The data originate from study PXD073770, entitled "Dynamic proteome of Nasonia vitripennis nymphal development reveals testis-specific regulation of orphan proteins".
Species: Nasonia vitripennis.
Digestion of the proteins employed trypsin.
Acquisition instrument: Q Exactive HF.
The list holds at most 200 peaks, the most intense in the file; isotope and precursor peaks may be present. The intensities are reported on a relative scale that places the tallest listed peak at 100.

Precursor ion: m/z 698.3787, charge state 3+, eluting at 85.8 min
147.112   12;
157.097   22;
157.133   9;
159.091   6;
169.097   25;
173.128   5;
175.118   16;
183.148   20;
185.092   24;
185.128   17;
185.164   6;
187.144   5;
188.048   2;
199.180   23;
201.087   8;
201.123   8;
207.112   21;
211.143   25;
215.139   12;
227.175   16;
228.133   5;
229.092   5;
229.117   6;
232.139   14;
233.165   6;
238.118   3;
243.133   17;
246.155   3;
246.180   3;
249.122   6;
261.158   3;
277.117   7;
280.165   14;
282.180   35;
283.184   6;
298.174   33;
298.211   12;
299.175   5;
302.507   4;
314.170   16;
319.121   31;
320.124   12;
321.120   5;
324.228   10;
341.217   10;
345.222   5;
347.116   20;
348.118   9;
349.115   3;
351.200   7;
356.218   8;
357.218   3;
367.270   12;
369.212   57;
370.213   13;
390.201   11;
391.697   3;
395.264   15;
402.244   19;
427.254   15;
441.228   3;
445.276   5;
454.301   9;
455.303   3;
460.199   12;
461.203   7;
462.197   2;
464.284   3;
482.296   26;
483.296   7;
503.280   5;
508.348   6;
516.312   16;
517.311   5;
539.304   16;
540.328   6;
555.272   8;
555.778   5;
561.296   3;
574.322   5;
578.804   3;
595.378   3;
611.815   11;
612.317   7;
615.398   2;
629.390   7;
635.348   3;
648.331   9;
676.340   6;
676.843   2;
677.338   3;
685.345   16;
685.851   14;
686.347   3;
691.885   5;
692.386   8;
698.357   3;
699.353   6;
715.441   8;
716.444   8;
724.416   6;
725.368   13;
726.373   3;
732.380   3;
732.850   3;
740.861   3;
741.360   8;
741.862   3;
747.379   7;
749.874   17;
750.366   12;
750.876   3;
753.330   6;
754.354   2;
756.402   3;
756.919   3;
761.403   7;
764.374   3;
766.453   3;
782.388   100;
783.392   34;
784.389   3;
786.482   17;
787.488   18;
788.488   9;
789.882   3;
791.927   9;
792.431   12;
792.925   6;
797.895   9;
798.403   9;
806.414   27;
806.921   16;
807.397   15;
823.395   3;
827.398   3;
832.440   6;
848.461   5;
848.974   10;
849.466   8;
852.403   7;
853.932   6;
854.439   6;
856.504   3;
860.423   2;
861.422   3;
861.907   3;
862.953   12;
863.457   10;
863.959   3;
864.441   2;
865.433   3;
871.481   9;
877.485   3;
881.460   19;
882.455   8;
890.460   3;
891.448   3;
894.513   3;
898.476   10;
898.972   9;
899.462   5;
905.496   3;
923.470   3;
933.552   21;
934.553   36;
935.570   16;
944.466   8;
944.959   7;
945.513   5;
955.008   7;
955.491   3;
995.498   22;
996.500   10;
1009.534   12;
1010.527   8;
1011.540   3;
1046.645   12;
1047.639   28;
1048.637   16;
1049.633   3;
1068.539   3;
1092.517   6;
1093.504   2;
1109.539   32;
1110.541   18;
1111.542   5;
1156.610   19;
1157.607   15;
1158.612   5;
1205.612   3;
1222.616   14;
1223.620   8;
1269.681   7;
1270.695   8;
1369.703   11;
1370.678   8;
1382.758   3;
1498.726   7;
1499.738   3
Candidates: {"SPLAIIEFLNNVGGEHGIGR": 0.99}
Chemical formula: C93H149N27O28
Matched intensity: 54%
Bonds covered: 17 of 19
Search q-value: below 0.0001
Order taken from the database: S1-P2, G14-E15
Fragment ions:
157.097 a2
157.133 internal LA-CO
175.118 y1
183.148 internal PL-CO
185.092 b2
185.128 internal LA
199.180 internal II-CO
211.143 internal PL
215.139 internal IE-CO
227.175 internal II
228.133 internal LN
229.092 internal NN
232.139 y2
233.165 internal FL-CO
243.133 internal IE
249.122 internal EF-CO
261.158 internal FL
277.117 internal EF
280.165 b3-H2O
298.174 b3
298.211 internal LAI
299.175 b3+i
341.217 a4
345.222 y3
351.200 b4-H2O
356.218 internal IIE
357.218 internal IIE+i
369.212 b4
370.213 b4+i
390.201 internal IEF
391.697 y8^2
402.244 y4
427.254 internal AIIE
441.228 y9^2
454.301 a5
455.303 a5+i
464.284 b5-H2O
482.296 b5
483.296 b5+i
503.280 internal IIEF
539.304 y5
555.272 y11^2
555.778 y11^2+i
595.378 b6
611.815 y12^2
612.317 y12^2+i
676.340 y13-H2O^2
676.843 y13-H2O^2+i
677.338 y13-H2O^2+2i
685.345 y13^2
685.851 y13^2+i
686.347 y13^2+2i
724.416 b7
725.368 y7
726.373 y7+i
740.861 y14-H2O^2
741.360 y14-NH3^2
741.862 y14-NH3^2+i
749.874 y14^2
764.374 y8-H2O
782.388 y8
783.392 y8+i
784.389 y8+2i
797.895 y15-NH3^2
798.403 y15-NH3^2+i
806.414 y15^2
806.921 y15^2+i
862.953 y16^2
863.457 y16^2+i
863.959 y16^2+2i
864.441 y9-NH3
871.481 b8
881.460 y9
898.476 y17^2
898.972 y17^2+i
955.008 y18^2
995.498 y10
996.500 y10+i
1092.517 y11-NH3
1109.539 y11
1110.541 y11+i
1111.542 y11+2i
1205.612 y12-NH3
1222.616 y12
1223.620 y12+i
1369.703 y13
1498.726 y14
1499.738 y14+i
Likely interfering peptide: APLILAELLFDQHIAAQVK/3 at m/z 697.41, with y1 147.112, b2 169.097, y2 246.180, b3 282.180, b4 395.264, y4 445.276, b5 508.348, y5 516.312, y7 766.453, y8 894.513, y9 1009.534, y10 1156.610, y11 1269.681